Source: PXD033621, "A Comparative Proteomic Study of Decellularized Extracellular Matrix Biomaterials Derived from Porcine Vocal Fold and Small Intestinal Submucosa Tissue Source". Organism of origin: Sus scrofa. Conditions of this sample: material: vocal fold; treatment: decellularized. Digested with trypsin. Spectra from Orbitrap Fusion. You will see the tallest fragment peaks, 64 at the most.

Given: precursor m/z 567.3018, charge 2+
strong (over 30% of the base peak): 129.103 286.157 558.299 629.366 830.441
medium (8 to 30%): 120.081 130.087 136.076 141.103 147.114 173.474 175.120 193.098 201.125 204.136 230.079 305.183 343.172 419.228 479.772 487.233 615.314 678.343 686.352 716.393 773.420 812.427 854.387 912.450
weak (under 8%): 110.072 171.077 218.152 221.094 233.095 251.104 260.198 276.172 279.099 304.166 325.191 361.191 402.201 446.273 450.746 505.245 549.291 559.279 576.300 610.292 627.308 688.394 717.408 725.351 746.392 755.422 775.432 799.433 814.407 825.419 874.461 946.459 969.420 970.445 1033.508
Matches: {"[Formyl]-FKGGSPLNTGK": "probable"}
Mods: formylation on the N-terminus
Molecular formula: C50H80N14O16
Monoisotopic mass: 1132.5877 Da
Precursor error: +1.2 ppm
Bond coverage: 9 of 10
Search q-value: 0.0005
Neutral mass: 1132.589 Da
Stretches of unproven order: P6-L7
Peak identities:
  120.081 imm. F
  129.103 y1-H2O
  130.087 y1-NH3
  147.114 y1
  204.136 y2
  276.172 a2
  286.157 b2-H2O
  304.166 b2
  305.183 y3
  325.191 internal PLN
  361.191 b3
  402.201 y4-NH3
  419.228 y4
  479.772 y10++
  487.233 b5-H2O
  505.245 b5
  558.299 precursor-H2O++
  629.366 y6
  716.393 y7
  773.420 y8
  812.427 y9-H2O
  830.441 y9